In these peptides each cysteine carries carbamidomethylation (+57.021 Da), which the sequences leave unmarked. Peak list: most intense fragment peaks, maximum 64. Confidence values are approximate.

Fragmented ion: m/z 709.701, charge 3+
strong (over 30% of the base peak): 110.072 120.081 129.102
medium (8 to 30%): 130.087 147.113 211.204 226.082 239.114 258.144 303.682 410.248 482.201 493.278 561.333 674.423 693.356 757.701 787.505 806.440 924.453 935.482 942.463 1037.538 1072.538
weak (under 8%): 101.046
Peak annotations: imm H 110.07, imm F 120.08, y1-H2O 129.10, y1-NH3 130.09, y1 147.11, b2-H2O 226.08, int TH 239.11, y2-NH3 258.14, b4 482.20, y4 493.28, y6 693.36, y7 806.44, b8-H2O 924.45, y8 935.48, b8 942.46, b9-H2O 1037.54, y9 1072.54
Top hit: ENTHFTVLIHELAEAFQK
Match confidence: strong
Lower-ranked matches: nothing close
Calculated mass: 2126.0797 Da | Intensity explained: 79% | Source protein: Chitinase-3-like protein 2 (CHI3L2, Q15782) | Protein positions: 151-168 | Species: Homo sapiens | Residues whose order the peaks leave open: E1-H4, F5-L8, A13-E14, A15-Q17

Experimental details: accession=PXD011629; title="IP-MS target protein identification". Sample conditions: material: SDS-PAGE gel band of immunoprecipitate; treatment: immunoprecipitation with monoclonal antibody; extract: antibody pull-down, in-gel digest. Enzyme used for proteolysis: trypsin. Fragmentation by HCD.